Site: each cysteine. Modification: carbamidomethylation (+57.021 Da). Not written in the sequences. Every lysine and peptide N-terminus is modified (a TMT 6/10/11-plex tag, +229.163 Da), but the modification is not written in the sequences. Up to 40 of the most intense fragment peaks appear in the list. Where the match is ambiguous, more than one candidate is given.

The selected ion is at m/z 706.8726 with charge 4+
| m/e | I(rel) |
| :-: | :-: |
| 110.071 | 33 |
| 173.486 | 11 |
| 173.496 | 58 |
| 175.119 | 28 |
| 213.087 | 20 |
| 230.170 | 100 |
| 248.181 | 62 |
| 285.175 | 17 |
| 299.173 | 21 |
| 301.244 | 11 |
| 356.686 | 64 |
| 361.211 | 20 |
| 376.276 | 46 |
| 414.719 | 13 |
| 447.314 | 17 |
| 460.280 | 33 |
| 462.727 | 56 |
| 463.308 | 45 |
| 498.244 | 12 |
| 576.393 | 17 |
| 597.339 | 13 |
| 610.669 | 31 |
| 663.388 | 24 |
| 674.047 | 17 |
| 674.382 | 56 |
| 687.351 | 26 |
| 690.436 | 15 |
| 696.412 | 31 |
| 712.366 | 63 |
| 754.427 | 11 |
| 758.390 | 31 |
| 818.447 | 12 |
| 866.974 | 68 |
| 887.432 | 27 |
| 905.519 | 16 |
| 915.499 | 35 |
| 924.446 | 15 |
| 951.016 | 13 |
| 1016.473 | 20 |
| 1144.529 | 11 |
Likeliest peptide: MVHDPDAPPEDKELESEAK (prob. 99%)
PTMs: only the fixed ones; Calculated monoisotopic mass: 2823.4569 Da; Error: +1.6 ppm; Bond coverage: 13 of 18; Source protein: Phosphatidate cytidylyltransferase (CDS2, A0A8D1SE74); Residues: 8-26; Measured neutral mass: 2823.461 Da
Fragment assignments:
- 110.071: imm. H
- 213.087: int(DP)
- 230.170: cleaved tag
- 299.173: b3^2+
- 356.686: b4^2+
- 361.211: b1
- 376.276: y1
- 447.314: y2
- 460.280: b2
- 462.727: b6^2+
- 498.244: b7^2+
- 597.339: b3
- 610.669: y12^3+
- 663.388: y4
- 696.412: y8^2+
- 712.366: b4
- 818.447: y10^2+
- 866.974: y11^2+
- 905.519: y6
- 915.499: y12^2+
- 924.446: b6
- 951.016: y13^2+

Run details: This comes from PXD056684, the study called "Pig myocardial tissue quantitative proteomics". Sample origin: Sus scrofa domesticus. Sample details: strain: Large White; material: myocardial tissue. For digestion, trypsin was used. Acquisition: HCD on Orbitrap Fusion.